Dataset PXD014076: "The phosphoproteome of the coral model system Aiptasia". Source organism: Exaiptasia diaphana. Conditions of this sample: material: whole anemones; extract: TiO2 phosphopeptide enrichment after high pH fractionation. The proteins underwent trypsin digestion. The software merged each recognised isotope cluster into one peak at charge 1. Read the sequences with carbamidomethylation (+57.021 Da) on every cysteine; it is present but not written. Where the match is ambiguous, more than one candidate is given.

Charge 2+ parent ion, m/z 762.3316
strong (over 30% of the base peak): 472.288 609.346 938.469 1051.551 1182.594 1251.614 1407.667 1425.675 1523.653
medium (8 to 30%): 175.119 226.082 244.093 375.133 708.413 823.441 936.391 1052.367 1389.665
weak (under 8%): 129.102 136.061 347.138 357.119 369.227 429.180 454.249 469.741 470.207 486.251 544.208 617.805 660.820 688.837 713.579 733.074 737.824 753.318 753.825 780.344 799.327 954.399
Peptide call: S(+79.97)SSMIDDVHPTVR
Confidence: 50%
Close rivals: SSS(+79.97)MIDDVHPTVR, 35%; SS(+79.97)SMIDDVHPTVR, 10%
The site of the modification is ambiguous.
Precursor neutral mass: 1522.649 Da
Labelled peaks, assuming the first: 175.119 y1 | 244.093 b3-H3PO4 | 375.133 b4-H3PO4 | 469.741 y8(2+) | 472.288 y4 | 609.346 y5 | 708.413 y6 | 753.825 precursor-NH3(2+) | 823.441 y7 | 938.469 y8 | 954.399 b9-H3PO4 | 1051.551 y9 | 1052.367 b9 | 1182.594 y10 | 1251.614 y11-H2O | 1523.653 precursor